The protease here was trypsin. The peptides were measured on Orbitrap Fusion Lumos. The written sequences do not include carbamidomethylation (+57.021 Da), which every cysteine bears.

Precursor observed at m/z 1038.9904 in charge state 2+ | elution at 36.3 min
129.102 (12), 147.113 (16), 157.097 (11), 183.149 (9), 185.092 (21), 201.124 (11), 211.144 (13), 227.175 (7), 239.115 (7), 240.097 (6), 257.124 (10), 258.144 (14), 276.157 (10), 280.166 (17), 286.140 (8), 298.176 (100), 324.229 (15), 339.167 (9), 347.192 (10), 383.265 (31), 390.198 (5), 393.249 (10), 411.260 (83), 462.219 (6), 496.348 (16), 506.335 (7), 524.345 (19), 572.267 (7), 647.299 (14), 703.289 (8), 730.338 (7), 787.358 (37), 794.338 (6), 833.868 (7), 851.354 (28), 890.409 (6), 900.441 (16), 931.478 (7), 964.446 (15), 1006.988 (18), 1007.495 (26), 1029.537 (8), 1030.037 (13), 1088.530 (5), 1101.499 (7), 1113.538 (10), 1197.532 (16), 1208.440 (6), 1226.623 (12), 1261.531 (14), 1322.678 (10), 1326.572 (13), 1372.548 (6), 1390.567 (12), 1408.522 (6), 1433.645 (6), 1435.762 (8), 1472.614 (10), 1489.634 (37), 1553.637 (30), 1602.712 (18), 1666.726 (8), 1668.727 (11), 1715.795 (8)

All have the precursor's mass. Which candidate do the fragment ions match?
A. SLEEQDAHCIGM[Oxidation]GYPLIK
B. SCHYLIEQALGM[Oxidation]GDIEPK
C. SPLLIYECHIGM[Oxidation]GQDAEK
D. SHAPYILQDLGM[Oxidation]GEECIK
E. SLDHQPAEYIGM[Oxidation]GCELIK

SPLLIYECHIGM[Oxidation]GQDAEK (C).

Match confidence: near certain, 99%
Annotated peaks: 129.102 (y1-H2O), 147.113 (y1), 157.097 (a2), 183.149 (internal-PL-CO), 185.092 (b2), 211.144 (internal-PL), 227.175 (internal-LL), 258.144 (y2-H2O), 276.157 (y2), 280.166 (b3-H2O), 298.176 (b3), 324.229 (internal-PLL), 347.192 (y3), 383.265 (a4), 393.249 (b4-H2O), 411.260 (b4), 462.219 (y4), 496.348 (a5), 506.335 (b5-H2O), 524.345 (b5), 572.267 (y5-H2O), 647.299 (y6), 730.338 (y7-CH4SO), 787.358 (y8-CH4SO), 794.338 (y7), 833.868 (y14 2+), 851.354 (y8), 890.409 (y15 2+), 900.441 (y9-CH4SO), 964.446 (y9), 1006.988 (precursor-CH4SO 2+), 1007.495 (precursor-CH4SO 2+ iso1), 1101.499 (y10), 1113.538 (b9), 1197.532 (y11-CH4SO), 1226.623 (b10), 1261.531 (y11), 1326.572 (y12-CH4SO), 1390.567 (y12), 1489.634 (y13-CH4SO), 1553.637 (y13), 1602.712 (y14-CH4SO), 1666.726 (y14), 1715.795 (y15-CH4SO)